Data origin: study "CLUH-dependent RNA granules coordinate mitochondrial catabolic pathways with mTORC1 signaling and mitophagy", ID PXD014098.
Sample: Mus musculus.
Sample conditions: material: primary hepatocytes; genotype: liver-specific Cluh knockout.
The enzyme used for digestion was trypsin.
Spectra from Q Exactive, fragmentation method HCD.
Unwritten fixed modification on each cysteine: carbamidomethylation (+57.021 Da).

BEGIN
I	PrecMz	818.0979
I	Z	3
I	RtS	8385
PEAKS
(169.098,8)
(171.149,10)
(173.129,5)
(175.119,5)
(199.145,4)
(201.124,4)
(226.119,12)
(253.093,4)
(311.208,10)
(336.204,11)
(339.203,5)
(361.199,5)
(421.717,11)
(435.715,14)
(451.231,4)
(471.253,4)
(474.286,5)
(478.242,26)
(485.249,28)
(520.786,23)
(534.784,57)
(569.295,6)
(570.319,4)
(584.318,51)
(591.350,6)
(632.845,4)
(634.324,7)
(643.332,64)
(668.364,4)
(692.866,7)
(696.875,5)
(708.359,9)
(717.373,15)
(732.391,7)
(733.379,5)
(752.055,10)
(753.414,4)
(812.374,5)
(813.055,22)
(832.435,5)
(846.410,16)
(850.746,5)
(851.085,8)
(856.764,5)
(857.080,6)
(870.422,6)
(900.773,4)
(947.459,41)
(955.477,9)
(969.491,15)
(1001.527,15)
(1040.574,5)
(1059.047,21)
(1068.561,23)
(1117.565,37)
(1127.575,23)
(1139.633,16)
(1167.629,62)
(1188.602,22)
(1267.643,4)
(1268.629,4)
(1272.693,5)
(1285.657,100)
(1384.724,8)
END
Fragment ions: y1 +R 175.119, y2 +W 361.199, y3 +L 474.286, y5 +NE 717.373, y6 +E 846.410, y7 +T 947.459, y9 +GL 1117.565, y10 +A 1188.602, y11 +P 1285.657, y11(2+) 643.332, y12 +V 1384.724, y12(2+) 692.866, y17(2+) 1001.527, y18(2+) +D 1059.047, y19(2+) +H 1127.575, y19(3+) 752.055, b2 +VV 199.145, b3 +H 336.204, b4 +D 451.231, b4(2+) 226.119, b8 955.477, b8(2+) 478.242, b9 +I 1068.561, b9(2+) 534.784, b10 +V 1167.629, b10(2+) 584.318, b11(2+) +P 632.845, b12(2+) +A 668.364, b13(2+) +G 696.875, b14(2+) +L 753.414, y11-18 1267.643, y11-17 1268.629, y11-18(2+) 634.324, a2 171.149, a10 1139.633, int. PA 169.098, int. HD 253.093, int. PAGL 339.203, int. PAGLTE 569.295
Best hit: VVHDYRQGIVPAGLTENELWR
Reliability: near certain, 99%
Modified residues: none
Elemental formula: C110H170N32O32
Calculated monoisotopic mass: 2451.2659 Da
Precursor mass error: +2.4 ppm
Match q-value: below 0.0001
Precursor neutral mass: 2451.272 Da
Stretches of unproven order: Y5-G8, N17-E18